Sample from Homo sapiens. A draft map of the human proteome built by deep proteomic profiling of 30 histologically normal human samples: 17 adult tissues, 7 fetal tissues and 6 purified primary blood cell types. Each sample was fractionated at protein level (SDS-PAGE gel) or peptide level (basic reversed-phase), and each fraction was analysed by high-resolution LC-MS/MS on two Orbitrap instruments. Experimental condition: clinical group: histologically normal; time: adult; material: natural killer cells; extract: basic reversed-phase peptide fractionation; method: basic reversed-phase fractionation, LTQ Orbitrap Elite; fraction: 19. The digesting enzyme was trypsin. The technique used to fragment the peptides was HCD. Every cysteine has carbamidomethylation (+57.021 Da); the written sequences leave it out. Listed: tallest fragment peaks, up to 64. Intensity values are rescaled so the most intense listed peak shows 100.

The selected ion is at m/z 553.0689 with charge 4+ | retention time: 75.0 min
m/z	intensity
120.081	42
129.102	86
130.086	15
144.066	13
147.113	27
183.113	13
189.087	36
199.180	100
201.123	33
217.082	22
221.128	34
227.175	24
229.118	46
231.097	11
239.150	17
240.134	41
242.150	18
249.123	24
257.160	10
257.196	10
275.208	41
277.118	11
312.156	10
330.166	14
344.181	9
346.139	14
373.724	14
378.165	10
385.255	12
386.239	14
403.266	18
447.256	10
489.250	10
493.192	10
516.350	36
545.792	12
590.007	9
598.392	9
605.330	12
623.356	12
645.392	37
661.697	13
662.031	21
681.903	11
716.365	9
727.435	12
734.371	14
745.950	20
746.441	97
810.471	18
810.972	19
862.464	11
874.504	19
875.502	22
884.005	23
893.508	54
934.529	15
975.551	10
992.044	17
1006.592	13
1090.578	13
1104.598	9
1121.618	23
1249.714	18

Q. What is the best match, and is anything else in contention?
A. ILDTFEKLKDLFTELQKK (99%)

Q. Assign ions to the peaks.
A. y(1) at 147.113, y(2) at 275.208, y(3) at 403.266, y(4) at 516.350, y(5) at 645.392, y(6) at 746.441, y(6)(2+) at 373.724, y(7) at 893.508, y(7)(2+) at 447.256, y(8) at 1006.592, y(9) at 1121.618, y(10) at 1249.714, y(11)(2+) at 681.903, y(12)(2+) at 745.950, y(13)(2+) at 810.471, y(14)(2+) at 884.005, y(15)(2+) at 934.529, y(15)(3+) at 623.356, y(16)(2+) at 992.044, y(16)(3+) at 661.697, b(2) at 227.175, y(1)-H2O at 129.102, y(1)-NH3 at 130.086, y(2)-H2O at 257.196, y(3)-H2O at 385.255, y(3)-NH3 at 386.239, y(7)-H2O at 875.502, y(9)-NH3 at 1104.598, a(2) at 199.180, int(DT-CO) at 189.087, int(LD-CO) at 201.123, int(DT) at 217.082, int(TF-CO) at 221.128, int(LD) at 229.118, int(TE) at 231.097, int(LQ) at 242.150, int(TF) at 249.123, int(QK) at 257.160, int(FE) at 277.118, int(LDT-H2O) at 312.156, int(LDT) at 330.166, int(TEL) at 344.181, int(TFE) at 378.165, int(DTFE) at 493.192, imm. F at 120.081, y(16)(3+) 13C at 662.031, y(13)(2+) 13C at 810.972

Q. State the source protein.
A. Integrin alpha-L (ITGAL, P20701), residues 313 to 330.